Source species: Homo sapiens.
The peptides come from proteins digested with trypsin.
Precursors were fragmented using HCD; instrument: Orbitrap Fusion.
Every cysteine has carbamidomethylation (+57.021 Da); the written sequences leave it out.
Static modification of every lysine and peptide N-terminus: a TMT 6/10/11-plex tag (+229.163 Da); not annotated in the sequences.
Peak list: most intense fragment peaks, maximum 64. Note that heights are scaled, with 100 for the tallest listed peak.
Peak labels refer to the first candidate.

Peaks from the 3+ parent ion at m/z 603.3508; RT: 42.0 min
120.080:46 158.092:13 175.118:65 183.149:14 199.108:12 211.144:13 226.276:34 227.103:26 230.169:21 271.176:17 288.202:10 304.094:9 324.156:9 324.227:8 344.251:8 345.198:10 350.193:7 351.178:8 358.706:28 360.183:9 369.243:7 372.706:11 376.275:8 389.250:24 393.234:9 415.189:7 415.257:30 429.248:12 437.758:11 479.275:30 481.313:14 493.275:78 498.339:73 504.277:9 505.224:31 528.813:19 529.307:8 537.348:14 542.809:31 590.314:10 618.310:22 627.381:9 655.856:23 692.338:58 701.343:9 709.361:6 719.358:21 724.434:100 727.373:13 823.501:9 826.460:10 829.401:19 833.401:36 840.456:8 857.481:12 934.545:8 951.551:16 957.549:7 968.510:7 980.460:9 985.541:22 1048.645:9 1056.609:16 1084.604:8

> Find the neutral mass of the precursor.
M = (m/z − 1.00728) × 3 = 1807.031 Da.

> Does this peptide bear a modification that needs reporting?
Nope.

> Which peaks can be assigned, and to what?
175.118 y1; 288.202 y2; 498.339 y4; 627.381 y5; 724.434 y6; 823.501 y7; 951.551 y8; 372.706 b4^2; 857.481 b5; 429.248 b5^2; 985.541 b6; 493.275 b6^2; 1084.604 b7; 542.809 b7^2; 655.856 b9^2; 158.092 y1-NH3; 271.176 y2-NH3; 481.313 y4-NH3; 727.373 b4-NH3; 840.456 b5-NH3; 968.510 b6-NH3; 957.549 a6; 1056.609 a7; 183.149 int PI-CO; 199.108 int PE-CO; 211.144 int PI; 227.103 int PE; 324.156 int PEP; 324.227 int PIL; 230.169 intact tag

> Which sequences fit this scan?
  RPCTIQVPEPILR (firm)

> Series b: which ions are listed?
b4, b5, b6, b7 and b9.

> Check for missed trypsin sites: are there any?
Missed sites: 0.